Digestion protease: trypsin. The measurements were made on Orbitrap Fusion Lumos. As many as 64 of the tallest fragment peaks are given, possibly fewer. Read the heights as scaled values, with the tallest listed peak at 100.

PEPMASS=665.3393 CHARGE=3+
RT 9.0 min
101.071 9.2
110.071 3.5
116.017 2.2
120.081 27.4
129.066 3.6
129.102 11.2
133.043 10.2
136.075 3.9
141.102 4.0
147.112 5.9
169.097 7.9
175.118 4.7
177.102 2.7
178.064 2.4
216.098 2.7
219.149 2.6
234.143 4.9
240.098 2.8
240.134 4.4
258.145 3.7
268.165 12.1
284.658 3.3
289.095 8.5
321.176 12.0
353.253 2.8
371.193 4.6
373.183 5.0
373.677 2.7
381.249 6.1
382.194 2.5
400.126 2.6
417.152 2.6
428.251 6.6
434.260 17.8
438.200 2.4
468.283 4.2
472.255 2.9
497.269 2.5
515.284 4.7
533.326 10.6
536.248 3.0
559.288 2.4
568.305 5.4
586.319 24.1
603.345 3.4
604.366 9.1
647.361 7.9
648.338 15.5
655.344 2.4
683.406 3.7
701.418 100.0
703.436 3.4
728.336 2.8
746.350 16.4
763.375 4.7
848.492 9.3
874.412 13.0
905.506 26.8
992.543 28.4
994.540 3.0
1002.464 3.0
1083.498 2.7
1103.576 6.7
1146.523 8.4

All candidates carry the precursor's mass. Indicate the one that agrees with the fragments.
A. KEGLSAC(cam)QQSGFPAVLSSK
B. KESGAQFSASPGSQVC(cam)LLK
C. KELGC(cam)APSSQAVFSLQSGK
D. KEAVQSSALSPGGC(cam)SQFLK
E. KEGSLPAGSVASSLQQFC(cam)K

The answer is A. b and y ions matched to peaks: 19 for A, 2 for B, 3 for C, 4 for D and 3 for E.

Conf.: 0.99
Identified fragments: {"imm Q": 101.071, "imm F": 120.081, "y_1-H2O": 129.102, "imm C(cam)": 133.043, "internal PA-CO": 141.102, "y_1": 147.112, "internal PA": 169.097, "internal QS": 216.098, "y_2": 234.143, "b_2-H2O": 240.134, "b_2": 258.145, "internal PAV": 268.165, "b_6-H2O++": 284.658, "internal C(cam)Q": 289.095, "y_3": 321.176, "b_7++": 373.677, "internal PAVL": 381.249, "internal C(cam)QQ": 417.152, "b_4": 428.251, "y_4": 434.260, "internal PAVLS": 468.283, "b_5-H2O": 497.269, "b_5": 515.284, "y_5": 533.326, "b_10-H2O++": 536.248, "b_6-H2O": 568.305, "b_6": 586.319, "y_6": 604.366, "y_7-H2O": 683.406, "y_7": 701.418, "b_7-H2O": 728.336, "b_7": 746.350, "y_8": 848.492, "b_8": 874.412, "y_9": 905.506, "y_10": 992.543, "b_9": 1002.464, "y_11-NH3": 1103.576, "b_11": 1146.523}